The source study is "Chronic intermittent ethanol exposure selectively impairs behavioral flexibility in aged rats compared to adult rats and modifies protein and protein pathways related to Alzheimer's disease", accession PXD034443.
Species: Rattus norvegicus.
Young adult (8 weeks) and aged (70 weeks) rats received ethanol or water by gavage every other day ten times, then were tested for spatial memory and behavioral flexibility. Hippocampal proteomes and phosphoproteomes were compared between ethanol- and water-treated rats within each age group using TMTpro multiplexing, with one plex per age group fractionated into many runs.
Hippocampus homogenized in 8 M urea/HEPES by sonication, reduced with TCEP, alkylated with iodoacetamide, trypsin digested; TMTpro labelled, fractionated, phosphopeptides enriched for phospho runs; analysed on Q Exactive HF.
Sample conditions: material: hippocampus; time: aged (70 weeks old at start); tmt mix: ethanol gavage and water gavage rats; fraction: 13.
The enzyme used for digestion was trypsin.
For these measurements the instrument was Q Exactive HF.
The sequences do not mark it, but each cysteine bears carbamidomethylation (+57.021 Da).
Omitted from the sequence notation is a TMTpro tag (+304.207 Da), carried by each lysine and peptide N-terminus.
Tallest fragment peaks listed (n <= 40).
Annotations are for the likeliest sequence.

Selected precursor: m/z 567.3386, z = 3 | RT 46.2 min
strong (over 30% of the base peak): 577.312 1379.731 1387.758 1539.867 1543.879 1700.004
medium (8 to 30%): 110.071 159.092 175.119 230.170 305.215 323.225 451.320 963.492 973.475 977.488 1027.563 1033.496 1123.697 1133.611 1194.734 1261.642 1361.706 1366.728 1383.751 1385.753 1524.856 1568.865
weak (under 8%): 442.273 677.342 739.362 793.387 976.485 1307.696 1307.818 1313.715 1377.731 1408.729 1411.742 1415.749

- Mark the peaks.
  * 175.119 = y1
* 577.312 = y5
* 793.387 = y7
* 963.492 = y9
* 1123.697 = b5
* 1194.734 = b6
* 1307.818 = b7
* 1700.004 = prec
* 305.215 = intact tag

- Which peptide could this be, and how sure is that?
  KAVTDAIMSR
Confidence: 99%

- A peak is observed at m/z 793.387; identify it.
  The signal at m/z 793.387 corresponds to y7, namely the last 7 residues (TDAIMSR), charge 1+.

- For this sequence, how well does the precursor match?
  We calculate m/z 567.3389, so the error is -0.5 ppm.

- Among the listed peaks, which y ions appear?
  y1, y5, y7 and y9.

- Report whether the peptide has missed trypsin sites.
  Missed after K1; count 1.